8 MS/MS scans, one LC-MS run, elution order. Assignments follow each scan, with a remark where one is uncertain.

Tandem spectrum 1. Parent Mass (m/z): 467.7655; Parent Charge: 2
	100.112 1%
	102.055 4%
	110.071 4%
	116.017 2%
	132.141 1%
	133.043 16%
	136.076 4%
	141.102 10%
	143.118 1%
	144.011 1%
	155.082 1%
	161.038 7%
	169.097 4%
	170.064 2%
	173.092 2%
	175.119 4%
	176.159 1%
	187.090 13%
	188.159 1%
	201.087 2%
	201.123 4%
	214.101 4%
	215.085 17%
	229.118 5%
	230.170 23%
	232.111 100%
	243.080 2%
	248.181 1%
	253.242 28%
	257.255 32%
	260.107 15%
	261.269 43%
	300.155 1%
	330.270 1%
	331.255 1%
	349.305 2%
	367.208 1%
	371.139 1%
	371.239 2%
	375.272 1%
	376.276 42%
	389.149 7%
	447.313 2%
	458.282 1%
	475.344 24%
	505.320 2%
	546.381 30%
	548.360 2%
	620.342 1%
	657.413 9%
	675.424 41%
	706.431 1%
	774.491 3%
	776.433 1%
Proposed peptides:
  AMGEAVK(tmt) (85%)
Formula: C37[13C]4H72N9[15N]O12S
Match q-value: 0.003
Fragment ions:
a3 232.111
y1 376.276
y4 675.424
y3 546.381
y2 475.344
whole tag 230.170
b3 260.107
y4-H2O 657.413
b4 389.149
E immonium 102.055
int EA 201.087
int EA-CO 173.092
int EAV 300.155
b4-H2O 371.139

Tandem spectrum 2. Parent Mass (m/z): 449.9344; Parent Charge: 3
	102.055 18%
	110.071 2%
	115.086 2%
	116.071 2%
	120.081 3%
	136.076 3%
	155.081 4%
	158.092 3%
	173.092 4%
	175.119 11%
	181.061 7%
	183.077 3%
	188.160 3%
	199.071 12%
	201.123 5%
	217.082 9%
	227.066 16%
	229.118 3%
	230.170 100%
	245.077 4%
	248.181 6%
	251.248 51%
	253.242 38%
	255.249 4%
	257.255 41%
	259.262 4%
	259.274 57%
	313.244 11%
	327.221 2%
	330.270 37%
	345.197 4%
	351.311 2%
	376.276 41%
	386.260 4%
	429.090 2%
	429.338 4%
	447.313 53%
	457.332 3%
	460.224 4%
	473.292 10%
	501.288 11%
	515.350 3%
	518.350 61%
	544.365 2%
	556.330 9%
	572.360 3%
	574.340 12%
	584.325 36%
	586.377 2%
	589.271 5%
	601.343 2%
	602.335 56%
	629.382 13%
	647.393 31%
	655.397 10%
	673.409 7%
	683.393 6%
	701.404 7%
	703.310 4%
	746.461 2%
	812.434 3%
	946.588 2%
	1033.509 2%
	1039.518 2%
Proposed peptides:
  EDK(tmt)VEAAK(tmt) (99%)
Formula: C53[13C]8H104N12[15N]2O19
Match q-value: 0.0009
Fragment ions:
whole tag 230.170
y3 518.350
b3 602.335
y2 447.313
y1 376.276
b3-H2O 584.325
y4 647.393
a1 102.055
b2-H2O 227.066
y4-H2O 629.382
a3 574.340
int DK(tmt) 473.292
a2 217.082
a4 673.409
b4 701.404
b4-H2O 683.393
int VE-CO 201.123
int K(tmt)V-CO 429.338
b2 245.077
int K(tmt)V 457.332
int VE 229.118
b5-H2O 812.434
int DK(tmt)V 572.360
y5 746.461
int K(tmt)VE 586.377

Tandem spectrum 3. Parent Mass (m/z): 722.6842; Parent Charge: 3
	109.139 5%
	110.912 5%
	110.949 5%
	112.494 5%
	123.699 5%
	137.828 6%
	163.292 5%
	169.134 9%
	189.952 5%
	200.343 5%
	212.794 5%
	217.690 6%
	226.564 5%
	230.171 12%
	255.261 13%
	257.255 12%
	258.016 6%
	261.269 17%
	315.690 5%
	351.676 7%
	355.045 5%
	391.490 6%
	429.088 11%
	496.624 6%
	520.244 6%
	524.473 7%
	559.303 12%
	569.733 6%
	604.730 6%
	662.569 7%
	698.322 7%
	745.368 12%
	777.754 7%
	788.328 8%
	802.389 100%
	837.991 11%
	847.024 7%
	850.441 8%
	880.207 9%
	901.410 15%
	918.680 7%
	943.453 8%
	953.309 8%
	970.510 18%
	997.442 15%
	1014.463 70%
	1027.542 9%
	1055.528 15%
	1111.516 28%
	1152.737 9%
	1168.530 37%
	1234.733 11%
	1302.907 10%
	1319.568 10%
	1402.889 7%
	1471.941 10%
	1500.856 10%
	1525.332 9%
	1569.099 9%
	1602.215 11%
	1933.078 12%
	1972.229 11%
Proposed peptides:
  (tmt)-GSQGEGGPVGPP(ox)GNSGPQGER (40%)
Fragment ions:
b7 802.389
y10 1014.463
y12 1168.530
y11 1111.516
b10 1055.528
y9 901.410
y10-NH3 997.442
b6 745.368
whole tag 230.171
b4 559.303
a10 1027.542

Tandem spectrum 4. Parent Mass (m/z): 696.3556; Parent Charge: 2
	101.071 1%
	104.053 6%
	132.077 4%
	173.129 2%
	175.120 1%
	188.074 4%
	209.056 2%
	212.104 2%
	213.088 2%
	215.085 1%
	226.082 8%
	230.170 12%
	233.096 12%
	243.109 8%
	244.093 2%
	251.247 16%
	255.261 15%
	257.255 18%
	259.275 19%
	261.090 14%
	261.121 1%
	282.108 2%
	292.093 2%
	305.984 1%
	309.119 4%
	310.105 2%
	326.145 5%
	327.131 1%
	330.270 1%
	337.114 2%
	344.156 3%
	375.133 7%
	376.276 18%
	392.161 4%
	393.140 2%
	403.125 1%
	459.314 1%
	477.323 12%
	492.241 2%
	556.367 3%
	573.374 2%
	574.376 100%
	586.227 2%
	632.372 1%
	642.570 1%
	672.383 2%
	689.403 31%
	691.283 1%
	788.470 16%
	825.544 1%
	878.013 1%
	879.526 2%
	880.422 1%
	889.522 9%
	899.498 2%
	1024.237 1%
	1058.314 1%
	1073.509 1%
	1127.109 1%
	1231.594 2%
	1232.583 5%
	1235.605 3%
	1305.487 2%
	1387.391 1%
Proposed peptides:
  MENQTVDPTK(tmt) (99%)
Formula: C55[13C]4H99N14[15N]O21S
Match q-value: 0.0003
Fragment ions:
y3 574.376
y4 689.403
y1 376.276
y5 788.470
b2 261.090
whole tag 230.170
a2 233.096
y2 477.323
y6 889.522
int EN-H2O 226.082
int NQ 243.109
b3 375.133
M immonium 104.053
int NQT-H2O 326.145
y3-H2O 556.367
int NQT 344.156
b5-H2O 586.227
int EN 244.093
int DP 213.088
y4-NH3 672.383
y2-H2O 459.314
Q immonium 101.071

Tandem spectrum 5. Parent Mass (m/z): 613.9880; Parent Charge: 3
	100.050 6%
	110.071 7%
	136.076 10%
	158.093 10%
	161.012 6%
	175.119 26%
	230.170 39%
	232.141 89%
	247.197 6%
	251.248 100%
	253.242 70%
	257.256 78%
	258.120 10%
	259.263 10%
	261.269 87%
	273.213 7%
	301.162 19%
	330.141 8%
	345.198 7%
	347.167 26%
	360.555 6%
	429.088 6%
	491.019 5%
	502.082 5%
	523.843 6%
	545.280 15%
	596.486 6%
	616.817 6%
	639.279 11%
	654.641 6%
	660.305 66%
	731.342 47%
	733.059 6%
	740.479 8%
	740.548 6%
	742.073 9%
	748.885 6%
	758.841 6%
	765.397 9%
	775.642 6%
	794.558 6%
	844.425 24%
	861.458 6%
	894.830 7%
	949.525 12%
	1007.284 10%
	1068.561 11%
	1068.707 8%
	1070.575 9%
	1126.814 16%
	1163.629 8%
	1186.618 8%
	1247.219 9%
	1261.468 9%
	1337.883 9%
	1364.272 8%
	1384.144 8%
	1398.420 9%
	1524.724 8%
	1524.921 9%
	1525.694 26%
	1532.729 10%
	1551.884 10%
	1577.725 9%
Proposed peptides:
  (tmt)-DAEDAIK(tmt)YEN(deam)GR (90%)
Formula: C73[13C]8H128N18[15N]2O28
Fragment ions:
y2 232.141
b4 660.305
b5 731.342
whole tag 230.170
y1 175.119
y3 347.167
b6 844.425
b3 545.280
y5 639.279
Y immonium 136.076
y1-NH3 158.093
int K(tmt)YEN(deam) 765.397
y3-NH3 330.141
y8-NH3 1163.629
b1 345.198

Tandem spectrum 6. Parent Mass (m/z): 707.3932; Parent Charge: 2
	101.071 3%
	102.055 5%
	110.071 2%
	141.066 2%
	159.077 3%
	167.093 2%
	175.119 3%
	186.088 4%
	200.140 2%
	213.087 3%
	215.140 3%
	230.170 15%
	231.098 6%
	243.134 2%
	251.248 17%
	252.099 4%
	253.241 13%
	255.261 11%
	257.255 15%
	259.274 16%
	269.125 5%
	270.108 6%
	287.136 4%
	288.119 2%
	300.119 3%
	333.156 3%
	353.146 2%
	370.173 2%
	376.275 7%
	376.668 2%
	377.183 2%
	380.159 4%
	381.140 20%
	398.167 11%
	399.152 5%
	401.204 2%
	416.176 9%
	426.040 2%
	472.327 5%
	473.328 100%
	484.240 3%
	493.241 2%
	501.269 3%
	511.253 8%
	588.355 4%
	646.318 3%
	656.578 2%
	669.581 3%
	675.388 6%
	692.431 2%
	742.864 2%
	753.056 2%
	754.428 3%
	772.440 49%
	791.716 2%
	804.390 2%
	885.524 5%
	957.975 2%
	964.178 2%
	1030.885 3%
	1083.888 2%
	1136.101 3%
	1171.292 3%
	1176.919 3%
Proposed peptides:
  QGTELIPSDPK(tmt) (99%)
Formula: C59[13C]4H105N14[15N]O21
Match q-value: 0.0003
Fragment ions:
y2 473.328
y5 772.440
whole tag 230.170
b4-H2O 398.167
b4 416.176
b5-H2O 511.253
y1 376.275
y4 675.388
int TE 231.098
b3-NH3 270.108
b4-NH3 399.152
b3-H2O 269.125
y6 885.524
E immonium 102.055
y3 588.355
b2 186.088
b3 287.136
int GT 159.077
y5-H2O 754.428
a1 101.071
int EL-CO 215.140
int DP 213.087
int PSD 300.119
int GT-H2O 141.066
int GTEL 401.204
int GTE 288.119
int EL 243.134

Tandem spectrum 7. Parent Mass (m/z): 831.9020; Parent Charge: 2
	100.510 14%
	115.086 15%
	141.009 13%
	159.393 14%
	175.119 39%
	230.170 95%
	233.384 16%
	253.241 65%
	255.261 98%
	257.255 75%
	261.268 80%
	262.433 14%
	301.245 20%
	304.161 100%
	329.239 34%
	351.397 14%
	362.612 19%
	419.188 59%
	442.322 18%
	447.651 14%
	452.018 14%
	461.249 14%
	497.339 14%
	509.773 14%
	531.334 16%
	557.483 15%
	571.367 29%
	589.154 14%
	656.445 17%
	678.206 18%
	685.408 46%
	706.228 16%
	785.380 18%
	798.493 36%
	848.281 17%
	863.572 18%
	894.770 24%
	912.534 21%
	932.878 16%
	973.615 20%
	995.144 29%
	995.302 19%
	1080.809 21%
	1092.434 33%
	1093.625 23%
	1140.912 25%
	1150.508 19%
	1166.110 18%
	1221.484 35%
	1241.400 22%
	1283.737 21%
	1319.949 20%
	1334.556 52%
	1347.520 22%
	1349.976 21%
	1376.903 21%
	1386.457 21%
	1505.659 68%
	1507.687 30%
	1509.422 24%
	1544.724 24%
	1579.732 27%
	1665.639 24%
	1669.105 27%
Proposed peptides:
  (tmt)-VLENLNC(cam)GN(deam)DER (99%)
Formula: C64[13C]4H112N19[15N]O26S
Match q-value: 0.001
Fragment ions:
y2 304.161
whole tag 230.170
y3 419.188
y11 1334.556
b4 685.408
y1 175.119
b5 798.493
y10 1221.484
b1 329.239
y9 1092.434
b3 571.367
b6 912.534
a1 301.245
b2 442.322
y7-NH3 848.281

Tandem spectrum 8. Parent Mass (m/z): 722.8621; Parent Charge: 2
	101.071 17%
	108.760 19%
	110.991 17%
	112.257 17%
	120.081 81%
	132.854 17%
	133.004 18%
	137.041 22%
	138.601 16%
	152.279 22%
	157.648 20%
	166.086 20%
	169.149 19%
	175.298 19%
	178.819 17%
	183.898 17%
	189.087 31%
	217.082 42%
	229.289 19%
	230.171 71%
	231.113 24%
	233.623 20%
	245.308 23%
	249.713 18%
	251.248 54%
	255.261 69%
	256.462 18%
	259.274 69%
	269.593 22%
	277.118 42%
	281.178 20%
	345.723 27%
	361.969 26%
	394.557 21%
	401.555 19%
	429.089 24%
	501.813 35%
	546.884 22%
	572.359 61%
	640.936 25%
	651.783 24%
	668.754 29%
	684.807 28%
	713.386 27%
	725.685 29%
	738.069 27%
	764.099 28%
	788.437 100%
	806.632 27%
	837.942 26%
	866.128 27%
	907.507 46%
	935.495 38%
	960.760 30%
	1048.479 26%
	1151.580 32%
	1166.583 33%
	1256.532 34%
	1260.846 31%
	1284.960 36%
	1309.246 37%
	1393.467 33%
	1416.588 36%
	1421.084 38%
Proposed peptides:
  TDVK(tmt)DFSEQF (80%)
Fragment ions:
b5 788.437
F immonium 120.081
whole tag 230.171
y2-NH3 277.118
b2 217.082
b8 1151.580
a2 189.087
y1 166.086
Q immonium 101.071

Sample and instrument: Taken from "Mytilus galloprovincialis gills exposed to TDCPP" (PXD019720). The origin of the sample is Mytilus galloprovincialis. Experimental condition: run type: fraction series; material: gills; mixed conditions: control, solvent control (acetone) and TDCPP 10 µg/L at 7 and 28 days; extract: high pH reversed-phase peptide fraction; fraction: fraction 1. Protease used: trypsin. The measurements were made on LTQ Orbitrap Elite.